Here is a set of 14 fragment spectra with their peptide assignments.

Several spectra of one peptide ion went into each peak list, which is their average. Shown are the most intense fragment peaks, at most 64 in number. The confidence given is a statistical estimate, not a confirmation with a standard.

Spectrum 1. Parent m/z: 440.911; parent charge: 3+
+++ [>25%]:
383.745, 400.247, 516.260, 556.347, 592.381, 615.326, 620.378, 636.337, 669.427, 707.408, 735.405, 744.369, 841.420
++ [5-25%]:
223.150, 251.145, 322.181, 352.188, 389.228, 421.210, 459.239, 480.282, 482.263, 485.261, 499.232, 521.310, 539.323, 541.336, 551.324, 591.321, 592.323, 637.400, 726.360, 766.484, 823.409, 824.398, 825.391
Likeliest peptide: HLTKPEVGHFR
Match probability: 99%
Chemical formula: C60H93N19O15; Order not fixed by the main ion series: F10-R11
Explained peaks: [(223.150, "a2"), (251.145, "b2"), (322.181, "y2"), (352.188, "b3"), (421.210, "y7^2"), (459.239, "y3"), (480.282, "b4"), (485.261, "y8^2"), (499.232, "y4-NH3"), (516.260, "y4"), (592.323, "y10^2"), (615.326, "y5"), (726.360, "y6-H2O"), (744.369, "y6"), (823.409, "y7-H2O"), (824.398, "y7-NH3"), (825.391, "y7-NH3 M+1"), (841.420, "y7")]

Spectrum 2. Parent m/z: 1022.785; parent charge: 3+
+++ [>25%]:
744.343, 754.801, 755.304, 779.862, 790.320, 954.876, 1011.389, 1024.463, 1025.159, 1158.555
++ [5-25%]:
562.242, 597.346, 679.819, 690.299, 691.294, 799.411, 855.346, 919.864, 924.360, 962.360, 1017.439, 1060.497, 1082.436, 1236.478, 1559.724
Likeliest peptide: IQELIDSMEVAEEAPAEEASSM[Oxidation]QEEER
Match probability: 90%
Chemical formula: C124H200N32O54S2; Order not fixed by the main ion series: I1-I5, D6-S7, M8-V10, A11-E13, P15-E18, S21-M22, E24-R27
Explained peaks: [(562.242, "y4"), (597.346, "b5"), (690.299, "y5"), (754.801, "y13^2"), (755.304, "y13^2 M+1"), (790.320, "y14^2"), (799.411, "b7"), (924.360, "y7"), (954.876, "y17^2"), (1011.389, "y8"), (1082.436, "y9"), (1158.555, "b10")]

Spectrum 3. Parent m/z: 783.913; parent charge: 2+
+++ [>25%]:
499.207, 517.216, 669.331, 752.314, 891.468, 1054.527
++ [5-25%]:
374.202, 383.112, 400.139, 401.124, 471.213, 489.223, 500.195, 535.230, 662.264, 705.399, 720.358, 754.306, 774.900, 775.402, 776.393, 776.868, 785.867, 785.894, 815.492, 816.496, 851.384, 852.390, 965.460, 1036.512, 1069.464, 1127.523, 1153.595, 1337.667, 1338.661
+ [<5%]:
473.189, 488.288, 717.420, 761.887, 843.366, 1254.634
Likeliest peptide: KTPIYIVGTDC[Carbamidomethyl]TAK
Match probability: 90%
Chemical formula: C69H115N17O22S; Order not fixed by the main ion series: K1-T2, P3-I4, Y5-I6, G8-K14
Explained peaks: [(374.202, "internal PIY"), (669.331, "y12^2"), (752.314, "y7"), (774.900, "p-H2O^2"), (775.402, "p-NH3^2"), (815.492, "b7"), (851.384, "y8"), (852.390, "y8 M+1"), (1127.523, "y10"), (1337.667, "y12"), (1338.661, "y12 M+1")]

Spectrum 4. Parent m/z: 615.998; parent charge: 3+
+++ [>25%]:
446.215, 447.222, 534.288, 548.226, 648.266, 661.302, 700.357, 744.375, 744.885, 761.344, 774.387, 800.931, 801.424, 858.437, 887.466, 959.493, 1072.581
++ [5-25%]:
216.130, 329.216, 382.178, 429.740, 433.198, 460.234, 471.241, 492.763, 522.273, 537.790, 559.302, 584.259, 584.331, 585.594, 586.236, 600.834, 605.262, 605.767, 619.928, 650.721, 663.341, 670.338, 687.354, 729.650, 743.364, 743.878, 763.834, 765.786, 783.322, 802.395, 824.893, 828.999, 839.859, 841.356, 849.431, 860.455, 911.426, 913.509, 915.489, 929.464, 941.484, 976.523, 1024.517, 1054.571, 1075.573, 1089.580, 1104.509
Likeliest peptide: KVTVSLDDTIILDGGGDK
Match probability: 90%
Chemical formula: C79H136N20O30; Order not fixed by the main ion series: K1-T3, V4-D8, G14-K18
Explained peaks: [(329.216, "b3"), (429.740, "b8^2"), (433.198, "y5"), (471.241, "b9-H2O^2"), (548.226, "y6"), (584.331, "b11-H2O^2"), (661.302, "y7"), (774.387, "y8"), (858.437, "b8"), (887.466, "y9"), (941.484, "b9-H2O"), (959.493, "b9"), (1054.571, "b10-H2O"), (1072.581, "b10")]

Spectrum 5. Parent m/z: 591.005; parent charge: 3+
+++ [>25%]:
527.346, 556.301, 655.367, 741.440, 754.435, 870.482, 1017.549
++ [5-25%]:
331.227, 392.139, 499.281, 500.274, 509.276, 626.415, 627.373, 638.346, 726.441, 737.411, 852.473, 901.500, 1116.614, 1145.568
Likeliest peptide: KELQGVVFEDVPVALK
Match probability: 99%
Chemical formula: C82H135N19O24; Source protein: Probable bifunctional methylthioribulose-1-phosphate dehydratase/enolase-phosphatase E1 (B4G0F3); Order not fixed by the main ion series: K1-Q4, P12-V13, A14-K16
Explained peaks: [(331.227, "y3"), (392.139, "internal FED"), (499.281, "b4"), (500.274, "y9-H2O^2"), (509.276, "y9^2"), (527.346, "y5"), (556.301, "b5"), (626.415, "y6"), (627.373, "a6"), (638.346, "b6-NH3"), (655.367, "b6"), (726.441, "a7"), (737.411, "b7-NH3"), (741.440, "y7"), (754.435, "b7"), (852.473, "y8-H2O"), (870.482, "y8"), (901.500, "b8"), (1017.549, "y9"), (1116.614, "y10"), (1145.568, "b10")]

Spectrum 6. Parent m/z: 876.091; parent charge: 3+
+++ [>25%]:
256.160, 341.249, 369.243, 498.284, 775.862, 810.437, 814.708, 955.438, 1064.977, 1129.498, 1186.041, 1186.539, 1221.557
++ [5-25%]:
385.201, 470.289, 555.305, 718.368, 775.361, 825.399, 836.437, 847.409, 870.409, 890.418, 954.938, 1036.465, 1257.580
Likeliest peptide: LAALEGYEMVSNDEKDEPFVLEK
Match probability: 90%
Chemical formula: C116H180N26O41S; Order not fixed by the main ion series: L1-A2, M9-V10, S11-K23
Explained peaks: [(256.160, "b3"), (341.249, "a4"), (369.243, "b4"), (385.201, "internal AALE"), (470.289, "y4-H2O"), (498.284, "b5"), (555.305, "b6"), (718.368, "b7"), (775.361, "y13^2"), (775.862, "y13^2 M+1"), (814.708, "y21^3"), (847.409, "b8"), (870.409, "p-NH3^3"), (890.418, "y15^2"), (954.938, "y16^2"), (955.438, "y16^2 M+1"), (1036.465, "y17^2"), (1064.977, "y18^2"), (1129.498, "y19^2"), (1186.041, "y20^2"), (1186.539, "y20^2 M+1"), (1221.557, "y21^2")]

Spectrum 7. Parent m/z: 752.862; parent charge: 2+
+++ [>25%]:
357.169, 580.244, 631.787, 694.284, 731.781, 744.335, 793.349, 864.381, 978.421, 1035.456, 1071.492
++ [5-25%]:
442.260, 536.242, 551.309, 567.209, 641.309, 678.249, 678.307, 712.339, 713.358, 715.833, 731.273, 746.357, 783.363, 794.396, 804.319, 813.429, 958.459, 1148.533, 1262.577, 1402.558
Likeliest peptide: IENLGNAVNSAC[Carbamidomethyl]SR
Match probability: 99%
Chemical formula: C59H101N21O23S; Order not fixed by the main ion series: I1-E2, S10-R14
Explained peaks: [(357.169, "b3"), (580.244, "y5"), (631.787, "y12^2"), (641.309, "b6"), (694.284, "y6"), (712.339, "b7"), (744.335, "p-NH3^2"), (793.349, "y7"), (794.396, "b8-NH3"), (864.381, "y8"), (978.421, "y9"), (1035.456, "y10"), (1148.533, "y11"), (1262.577, "y12")]

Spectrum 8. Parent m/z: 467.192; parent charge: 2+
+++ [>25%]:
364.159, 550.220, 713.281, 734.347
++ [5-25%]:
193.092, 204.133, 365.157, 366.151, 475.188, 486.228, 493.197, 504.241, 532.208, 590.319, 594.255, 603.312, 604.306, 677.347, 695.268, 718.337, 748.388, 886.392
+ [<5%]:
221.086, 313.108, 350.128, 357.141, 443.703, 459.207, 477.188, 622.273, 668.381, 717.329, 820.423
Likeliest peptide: GYYGEC[Carbamidomethyl]GK
Match probability: 99%
Chemical formula: C40H56N10O14S; Order not fixed by the main ion series: G1-Y2, G7-K8
Explained peaks: [(193.092, "a2"), (204.133, "y2"), (221.086, "b2"), (350.128, "internal YGE"), (357.141, "y6^2"), (364.159, "y3"), (365.157, "y3 M+1"), (475.188, "y4-H2O"), (493.197, "y4"), (532.208, "y5-H2O"), (550.220, "y5"), (695.268, "y6-H2O"), (713.281, "y6")]

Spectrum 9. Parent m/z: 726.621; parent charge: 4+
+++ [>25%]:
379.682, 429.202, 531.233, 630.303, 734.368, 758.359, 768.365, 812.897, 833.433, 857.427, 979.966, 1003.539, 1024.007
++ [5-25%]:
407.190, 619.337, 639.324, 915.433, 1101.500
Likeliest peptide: HHNAAVQVPIGLEEEFEGLVDLVEMK
Match probability: 90%
Chemical formula: C129H203N33O41S; Order not fixed by the main ion series: H1-A5, P9-E15, F16-E17, G18-L19, L22-V23, E24-K26
Explained peaks: [(379.682, "b7^2"), (407.190, "y3"), (531.233, "b5"), (619.337, "y5"), (630.303, "b6"), (639.324, "internal PIGLEE"), (734.368, "y6"), (758.359, "b7"), (812.897, "b15^2"), (833.433, "y7"), (857.427, "b8"), (1003.539, "y9"), (1024.007, "y18^2")]

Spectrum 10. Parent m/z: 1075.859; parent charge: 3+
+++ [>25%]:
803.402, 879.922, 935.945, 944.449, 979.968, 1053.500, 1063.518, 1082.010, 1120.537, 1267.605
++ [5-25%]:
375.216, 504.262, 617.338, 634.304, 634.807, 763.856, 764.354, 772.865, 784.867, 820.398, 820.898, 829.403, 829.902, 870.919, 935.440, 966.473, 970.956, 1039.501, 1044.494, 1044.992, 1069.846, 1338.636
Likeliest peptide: IFVHGLGWDTTTDTLTEAFGPYGEIEDLK
Match probability: 90%
Chemical formula: C148H217N33O48; Order not fixed by the main ion series: I1-T14, G23-E24, D27-K29
Explained peaks: [(375.216, "y3"), (504.262, "y4"), (617.338, "y5"), (634.304, "y11^2"), (634.807, "y11^2 M+1"), (763.856, "b14-H2O^2"), (764.354, "b14-H2O^2 M+1"), (772.865, "b14^2"), (784.867, "y14^2"), (803.402, "y7"), (820.398, "b15-H2O^2"), (820.898, "b15-H2O^2 M+1"), (829.403, "b15^2"), (829.902, "b15^2 M+1"), (870.919, "b16-H2O^2"), (879.922, "b16^2"), (935.440, "b17-H2O^2"), (935.945, "b17-H2O^2 M+1"), (944.449, "b17^2"), (966.473, "y8"), (970.956, "b18-H2O^2"), (979.968, "b18^2"), (1044.494, "b19-H2O^2"), (1044.992, "b19-H2O^2 M+1"), (1053.500, "b19^2"), (1063.518, "y9"), (1069.846, "p-H2O^3"), (1082.010, "b20^2"), (1120.537, "y10"), (1267.605, "y11"), (1338.636, "y12")]

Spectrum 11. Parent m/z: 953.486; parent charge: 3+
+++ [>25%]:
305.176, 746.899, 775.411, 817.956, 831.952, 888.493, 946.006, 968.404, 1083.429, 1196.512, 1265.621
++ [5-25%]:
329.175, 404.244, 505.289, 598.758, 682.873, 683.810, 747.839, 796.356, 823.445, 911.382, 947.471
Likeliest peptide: IGGTPAVIHYLLEQGLLDGDC[Carbamidomethyl]MTVTGK
Match probability: 90%
Chemical formula: C125H204N32O40S2; Order not fixed by the main ion series: I1-T4, P5-E13, C21-M22, T25-K27
Explained peaks: [(305.176, "y3"), (329.175, "b4"), (404.244, "y4"), (505.289, "y5"), (598.758, "y11^2"), (682.873, "b13^2"), (683.810, "y13^2"), (746.899, "b14^2"), (747.839, "y14^2"), (775.411, "b15^2"), (796.356, "y7"), (823.445, "b16-NH3^2"), (831.952, "b16^2"), (888.493, "b17^2"), (911.382, "y8"), (946.006, "b18^2"), (947.471, "p-H2O^3"), (968.404, "y9"), (1083.429, "y10"), (1196.512, "y11"), (1265.621, "y23^2")]

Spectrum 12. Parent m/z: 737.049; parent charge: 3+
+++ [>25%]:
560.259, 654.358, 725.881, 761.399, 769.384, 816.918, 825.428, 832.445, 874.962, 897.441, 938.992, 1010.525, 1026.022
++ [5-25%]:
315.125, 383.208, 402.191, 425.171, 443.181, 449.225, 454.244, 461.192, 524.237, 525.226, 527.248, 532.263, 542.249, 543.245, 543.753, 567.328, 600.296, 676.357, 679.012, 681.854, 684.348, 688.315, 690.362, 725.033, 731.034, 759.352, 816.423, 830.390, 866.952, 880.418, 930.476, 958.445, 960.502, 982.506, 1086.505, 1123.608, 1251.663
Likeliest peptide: GTSSQVQAAQQLIQDSLAAHR
Match probability: 99%
Chemical formula: C91H153N31O33; Order not fixed by the main ion series: G1-T2, A19-R21
Explained peaks: [(315.125, "b4-H2O"), (383.208, "y3"), (402.191, "internal SSQV"), (443.181, "b5-H2O"), (449.225, "y8^2"), (454.244, "y4"), (461.192, "b5"), (532.263, "a6"), (542.249, "b6-H2O"), (543.245, "b6-H2O M+1"), (560.259, "b6"), (567.328, "y5"), (654.358, "y6"), (681.854, "y12-NH3^2"), (684.348, "y19^3"), (688.315, "b7"), (690.362, "y12^2"), (725.881, "y13^2"), (731.034, "p-H2O^3"), (759.352, "b8"), (761.399, "y14^2"), (769.384, "y7"), (816.423, "y15-H2O^2"), (816.918, "y15-NH3^2"), (825.428, "y15^2"), (830.390, "b9"), (874.962, "y16^2"), (880.418, "y8-NH3"), (897.441, "y8"), (930.476, "y17-NH3^2"), (938.992, "y17^2"), (958.445, "b10"), (982.506, "y18^2"), (1010.525, "y9"), (1026.022, "y19^2"), (1086.505, "b11"), (1123.608, "y10"), (1251.663, "y11")]

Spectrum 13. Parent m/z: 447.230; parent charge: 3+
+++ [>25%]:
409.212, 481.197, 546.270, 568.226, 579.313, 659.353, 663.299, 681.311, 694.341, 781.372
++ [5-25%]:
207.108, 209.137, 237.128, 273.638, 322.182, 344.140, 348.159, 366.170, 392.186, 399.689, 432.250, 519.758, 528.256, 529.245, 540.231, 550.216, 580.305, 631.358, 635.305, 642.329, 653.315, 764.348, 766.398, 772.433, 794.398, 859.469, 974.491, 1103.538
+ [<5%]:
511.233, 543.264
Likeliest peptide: HVEDSLLHSFR
Match probability: 99%
Chemical formula: C59H90N18O18; Order not fixed by the main ion series: H1-V2, F10-R11
Explained peaks: [(209.137, "a2"), (237.128, "b2"), (273.638, "y4^2"), (322.182, "y2"), (344.140, "internal VED"), (348.159, "b3-H2O"), (366.170, "b3"), (392.186, "y3-NH3"), (409.212, "y3"), (481.197, "b4"), (528.256, "y4-H2O"), (529.245, "y4-NH3"), (540.231, "a5"), (543.264, "y9-H2O^2"), (546.270, "y4"), (550.216, "b5-H2O"), (568.226, "b5"), (642.329, "y5-NH3"), (653.315, "a6"), (659.353, "y5"), (663.299, "b6-H2O"), (681.311, "b6"), (766.398, "a7"), (772.433, "y6"), (794.398, "b7"), (859.469, "y7"), (974.491, "y8"), (1103.538, "y9")]

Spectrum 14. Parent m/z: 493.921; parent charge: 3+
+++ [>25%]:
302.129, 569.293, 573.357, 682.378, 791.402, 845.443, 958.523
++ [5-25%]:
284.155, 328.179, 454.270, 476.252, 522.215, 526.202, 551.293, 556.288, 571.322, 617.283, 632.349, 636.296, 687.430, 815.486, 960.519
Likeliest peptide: GYSDVLYLDAVHK
Match probability: 90%
Chemical formula: C68H102N16O21; Order not fixed by the main ion series: G1-V5, A10-K13
Explained peaks: [(302.129, "internal SDV"), (328.179, "internal DVL"), (454.270, "y4"), (522.215, "b5"), (551.293, "y5-H2O"), (569.293, "y5"), (617.283, "b6-H2O"), (682.378, "y6"), (845.443, "y7"), (958.523, "y8")]

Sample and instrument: Taxonomy: Zea mays. Fragmented using CID.